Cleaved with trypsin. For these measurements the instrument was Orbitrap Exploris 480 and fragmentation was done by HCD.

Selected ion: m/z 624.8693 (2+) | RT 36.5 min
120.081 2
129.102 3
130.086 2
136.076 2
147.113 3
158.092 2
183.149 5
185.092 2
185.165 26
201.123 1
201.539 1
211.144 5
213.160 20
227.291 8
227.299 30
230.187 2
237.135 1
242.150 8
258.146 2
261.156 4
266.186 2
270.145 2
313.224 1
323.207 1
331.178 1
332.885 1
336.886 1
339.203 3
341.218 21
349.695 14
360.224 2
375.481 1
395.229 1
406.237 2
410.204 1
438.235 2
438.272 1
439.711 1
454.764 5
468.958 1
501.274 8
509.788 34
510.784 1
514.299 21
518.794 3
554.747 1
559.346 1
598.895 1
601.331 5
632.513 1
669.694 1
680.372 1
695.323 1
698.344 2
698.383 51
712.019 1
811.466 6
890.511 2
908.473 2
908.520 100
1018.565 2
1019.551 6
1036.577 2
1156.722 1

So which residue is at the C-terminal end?
Lysine, i.e. K.

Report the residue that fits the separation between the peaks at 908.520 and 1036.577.
The peaks are 128.057 apart, matching glutamine (Q) with residue mass 128.059.

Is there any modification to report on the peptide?
No, none to report.

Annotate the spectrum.
y1 = 147.113; y3 = 261.156; y4 = 360.224; y6 = 514.299; y7 = 601.331; y8 = 698.383; y8++ = 349.695; y9 = 811.466; y9++ = 406.237; y10 = 908.520; y10++ = 454.764; y11 = 1036.577; y11++ = 518.794; b2 = 213.160; b3 = 341.218; b4 = 438.272; y1-H2O = 129.102; y1-NH3 = 130.086; y8-H2O = 680.372; y10-H2O = 890.511; y11-H2O = 1018.565; y11-NH3 = 1019.551; y11-H2O++ = 509.788; b3-H2O = 323.207; a2 = 185.165; a3 = 313.224; int(PL-CO) = 183.149; int(PS) = 185.092; int(PL) = 211.144; int(LQ) = 242.150; int(LQP) = 339.203; int(PLPS) = 395.229; int(PSPGV) = 438.235

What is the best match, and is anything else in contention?
VLQPLPSPGVGGK (prob. 99%)

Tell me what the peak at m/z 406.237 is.
Ion y9++ is the peak at m/z 406.237: the last 9 residues (LPSPGVGGK), charge 2+.

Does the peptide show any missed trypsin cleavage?
Count: 0.

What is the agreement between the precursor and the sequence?
By calculation the m/z is 624.8692, which means an error of +0.2 ppm.

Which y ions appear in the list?
y1, y3, y4, y6, y7, y8, y9, y10 and y11.